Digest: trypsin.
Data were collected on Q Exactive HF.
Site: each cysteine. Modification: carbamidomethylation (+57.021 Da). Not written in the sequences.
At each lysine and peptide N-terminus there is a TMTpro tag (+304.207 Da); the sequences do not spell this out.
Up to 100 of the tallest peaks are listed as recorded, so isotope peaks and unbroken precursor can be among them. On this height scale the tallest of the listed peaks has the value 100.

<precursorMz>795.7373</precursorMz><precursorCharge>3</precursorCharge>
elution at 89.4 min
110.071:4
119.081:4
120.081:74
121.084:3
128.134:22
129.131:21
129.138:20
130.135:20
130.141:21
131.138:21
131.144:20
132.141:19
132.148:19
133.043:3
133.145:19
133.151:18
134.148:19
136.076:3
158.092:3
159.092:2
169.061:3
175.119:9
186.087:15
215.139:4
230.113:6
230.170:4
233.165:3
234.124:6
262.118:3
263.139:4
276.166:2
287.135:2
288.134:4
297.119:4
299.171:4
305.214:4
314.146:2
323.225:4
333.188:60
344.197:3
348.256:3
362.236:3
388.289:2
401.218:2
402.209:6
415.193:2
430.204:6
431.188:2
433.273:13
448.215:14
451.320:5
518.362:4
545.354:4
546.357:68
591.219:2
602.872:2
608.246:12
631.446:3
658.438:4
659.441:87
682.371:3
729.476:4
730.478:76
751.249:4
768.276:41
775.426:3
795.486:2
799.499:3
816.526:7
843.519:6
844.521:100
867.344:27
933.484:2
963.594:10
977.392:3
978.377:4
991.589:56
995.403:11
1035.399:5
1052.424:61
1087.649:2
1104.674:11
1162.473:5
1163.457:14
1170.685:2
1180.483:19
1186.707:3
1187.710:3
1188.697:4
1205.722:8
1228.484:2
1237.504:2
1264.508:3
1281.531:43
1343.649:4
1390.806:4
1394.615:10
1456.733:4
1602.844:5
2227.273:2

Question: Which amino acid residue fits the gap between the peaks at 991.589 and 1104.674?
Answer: A gap of 113.085 fits leucine or isoleucine (L/I), residue mass 113.084.

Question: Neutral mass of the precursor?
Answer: Taking the proton mass 1.00728 off the m/z and then multiplying by 3 gives 2384.190 Da.

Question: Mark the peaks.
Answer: {"844.521": "b6", "659.441": "b4", "730.478": "b5", "120.081": "imm(F)", "546.357": "b3", "1052.424": "y9", "333.188": "y3", "991.589": "b7", "1281.531": "y11", "768.276": "y6", "867.344": "y7", "128.134": "tag reporter", "131.138": "tag reporter", "129.131": "tag reporter", "130.141": "tag reporter", "130.135": "tag reporter", "129.138": "tag reporter", "131.144": "tag reporter", "133.145": "tag reporter", "134.148": "tag reporter", "132.141": "tag reporter", "132.148": "tag reporter", "1180.483": "y10", "133.151": "tag reporter", "186.087": "AN internal", "1163.457": "y10-NH3", "448.215": "y4", "433.273": "b2", "608.246": "y5", "995.403": "y8", "1104.674": "b8", "1394.615": "y12", "963.594": "a7", "175.119": "y1", "1205.722": "b9", "816.526": "a6", "230.113": "TQ internal", "430.204": "y4-H2O", "234.124": "NF-CO internal", "1035.399": "y9-NH3", "1162.473": "y10-H2O", "305.214": "cleaved tag", "978.377": "y8-NH3", "299.171": "LAN internal", "751.249": "y6-NH3", "215.139": "LT internal", "518.362": "a3", "1390.806": "b11", "1188.697": "b9-NH3", "1264.508": "y11-NH3", "631.446": "a4", "158.092": "y1-NH3", "133.043": "imm(C(cam))", "977.392": "y8-H2O", "121.084": "imm(F) isotope", "262.118": "NF internal", "362.236": "b1", "276.166": "y2", "431.188": "y4-NH3", "314.146": "QGQ internal", "591.219": "y5-NH3", "287.135": "TQG internal", "1087.649": "b8-NH3", "415.193": "TQGQ internal"}

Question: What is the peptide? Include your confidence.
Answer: GALLANFLTQGQVCCN(+0.98)GTR, probability 0.99

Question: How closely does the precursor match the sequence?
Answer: Calculated m/z: 795.7373; error: 0.0 ppm.

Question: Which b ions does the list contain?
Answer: b1, b2, b3, b4, b5, b6, b7, b8, b9 and b11.

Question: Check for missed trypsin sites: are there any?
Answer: The peptide contains none.

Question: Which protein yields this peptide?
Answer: 4-trimethylaminobutyraldehyde dehydrogenase (Aldh9a1, Q9JLJ3), residues 275 to 293.